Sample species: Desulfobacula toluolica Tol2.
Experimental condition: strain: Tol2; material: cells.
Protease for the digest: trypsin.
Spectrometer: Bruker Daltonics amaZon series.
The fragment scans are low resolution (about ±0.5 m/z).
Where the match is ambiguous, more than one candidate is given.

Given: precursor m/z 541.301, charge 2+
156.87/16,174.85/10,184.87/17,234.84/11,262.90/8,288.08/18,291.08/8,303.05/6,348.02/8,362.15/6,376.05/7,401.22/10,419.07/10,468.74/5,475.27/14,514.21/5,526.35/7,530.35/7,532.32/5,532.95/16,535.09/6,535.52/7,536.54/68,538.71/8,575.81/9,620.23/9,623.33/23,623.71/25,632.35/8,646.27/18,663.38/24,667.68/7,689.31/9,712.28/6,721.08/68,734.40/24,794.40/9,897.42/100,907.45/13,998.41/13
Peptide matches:
1. ALYADFILR | confident
PTMs: none
Chemical formula: C52H80N12O13
Bond coverage: 6 of 8
Protein match: Conserved uncharacterized protein (TOL2_C21810, K0NNK0)
Protein's organism: Desulfobacula toluolica
Observed mass: 1080.587 Da
Stretches of unproven order: A1-L2, D5-F6
Fragment ions:
156.87: a2 or y1-H2O
174.85: y1
184.87: b2
288.08: y2
348.02: b3
401.22: y3
419.07: b4
530.35: y4-H2O
532.32: p-H2O^2
646.27: y5-NH3
663.38: y5
734.40: y6
794.40: b7
897.42: y7
907.45: b8